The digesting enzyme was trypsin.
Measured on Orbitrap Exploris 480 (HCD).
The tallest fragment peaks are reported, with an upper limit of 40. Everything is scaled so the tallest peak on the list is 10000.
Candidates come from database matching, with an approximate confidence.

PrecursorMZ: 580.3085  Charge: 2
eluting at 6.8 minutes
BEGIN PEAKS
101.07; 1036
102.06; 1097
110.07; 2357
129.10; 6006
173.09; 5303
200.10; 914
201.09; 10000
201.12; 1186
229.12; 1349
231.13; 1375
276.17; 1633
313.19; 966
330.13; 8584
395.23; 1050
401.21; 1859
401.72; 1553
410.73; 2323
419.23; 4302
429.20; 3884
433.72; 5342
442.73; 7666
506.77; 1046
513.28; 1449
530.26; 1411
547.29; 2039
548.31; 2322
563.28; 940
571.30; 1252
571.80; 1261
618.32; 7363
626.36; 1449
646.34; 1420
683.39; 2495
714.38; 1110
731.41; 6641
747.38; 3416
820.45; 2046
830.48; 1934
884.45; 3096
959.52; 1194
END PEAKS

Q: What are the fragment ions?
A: 419.23: y4, 547.29: y5 +Q, 618.32: y6 +A, 731.41: y7 +I, 830.48: y8 +V, 959.52: y9 +E, 201.09: b2 +AE, 330.13: b3 +E, 429.20: b4 +V, 530.26: y5-NH3, 714.38: y7-NH3, 173.09: a2, 401.21: a4, 571.30: p-H2O++, 200.10: internal AQ, 201.12: internal EV-CO, 229.12: internal EV, 313.19: internal IAQ, 101.07: imm Q, 102.06: imm E

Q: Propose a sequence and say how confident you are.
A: AEEVIAQKGQS
How sure: 0.99

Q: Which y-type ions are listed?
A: y4, y5, y6, y7, y8 and y9.

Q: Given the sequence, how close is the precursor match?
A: Since the calculated m/z is 580.3013, the error works out to +12.4 ppm.